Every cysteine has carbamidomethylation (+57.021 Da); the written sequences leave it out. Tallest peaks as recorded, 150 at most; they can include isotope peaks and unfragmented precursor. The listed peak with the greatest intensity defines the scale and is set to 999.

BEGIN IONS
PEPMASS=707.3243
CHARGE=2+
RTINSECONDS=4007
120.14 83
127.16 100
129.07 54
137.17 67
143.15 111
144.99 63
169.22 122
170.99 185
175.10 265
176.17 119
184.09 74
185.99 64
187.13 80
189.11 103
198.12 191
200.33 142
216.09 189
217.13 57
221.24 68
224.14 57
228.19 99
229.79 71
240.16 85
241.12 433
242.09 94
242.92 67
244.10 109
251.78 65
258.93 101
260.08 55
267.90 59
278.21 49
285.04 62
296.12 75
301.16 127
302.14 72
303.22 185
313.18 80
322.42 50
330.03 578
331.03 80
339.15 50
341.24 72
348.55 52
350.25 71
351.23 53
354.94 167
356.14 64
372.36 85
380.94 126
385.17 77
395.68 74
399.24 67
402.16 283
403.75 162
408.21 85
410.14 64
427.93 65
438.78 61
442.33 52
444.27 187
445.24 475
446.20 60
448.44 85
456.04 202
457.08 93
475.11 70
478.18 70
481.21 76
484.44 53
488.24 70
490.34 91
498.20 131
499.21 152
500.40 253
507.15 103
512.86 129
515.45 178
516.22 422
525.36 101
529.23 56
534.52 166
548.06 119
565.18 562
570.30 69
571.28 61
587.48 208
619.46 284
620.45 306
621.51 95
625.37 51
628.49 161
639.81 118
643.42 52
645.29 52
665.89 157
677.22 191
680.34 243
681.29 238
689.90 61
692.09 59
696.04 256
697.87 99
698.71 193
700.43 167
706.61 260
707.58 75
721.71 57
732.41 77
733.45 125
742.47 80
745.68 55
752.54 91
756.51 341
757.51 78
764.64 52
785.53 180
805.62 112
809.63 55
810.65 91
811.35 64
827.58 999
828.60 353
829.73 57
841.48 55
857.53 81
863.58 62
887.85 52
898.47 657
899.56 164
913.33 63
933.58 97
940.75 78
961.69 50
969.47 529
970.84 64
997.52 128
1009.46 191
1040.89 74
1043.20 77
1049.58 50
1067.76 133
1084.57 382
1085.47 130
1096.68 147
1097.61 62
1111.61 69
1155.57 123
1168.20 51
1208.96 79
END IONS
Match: [Carbamyl]-TNADAAFDYVQR
Reliability: highly likely
PTMs: carbamylation on the N-terminus
Calculated monoisotopic mass: 1412.6321 Da
Explained intensity: 38%
Cleavages seen: 11 of 11
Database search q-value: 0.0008
Observed mass: 1412.634 Da
Stretches of unproven order: none
Matched peaks: Imm-F at 120.14; b1+ at 144.99; y1+ at 175.10; b2-H2O+ at 241.12; b2+ at 258.93; y2+ at 303.22; b3-NH3+ at 313.18; b3+ at 330.03; y3+ at 402.16; b4+ at 445.24; b4+ isotope at 446.20; a5+ at 488.24; b5-H2O+ at 498.20; b5-NH3+ at 499.21; b5+ at 516.22; y4+ at 565.18; b6-NH3+ at 570.30; y5+ at 680.34; y6+ at 827.58; y6+ isotope at 828.60; y7+ at 898.47; y7+ isotope at 899.56; y8+ at 969.47; y9+ at 1084.57; y9+ isotope at 1085.47; b10+ at 1111.61; y10+ at 1155.57

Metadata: The analysed material came from Methylorubrum extorquens PA1. Recorded for this sample: strain: PA1; material: bacterial cells; setting: in planta (Arabidopsis thaliana phyllosphere). Protease used: trypsin. MS2 spectra: HCD, acquired on Orbitrap Fusion. Expect fragment mass errors of up to 0.5 m/z.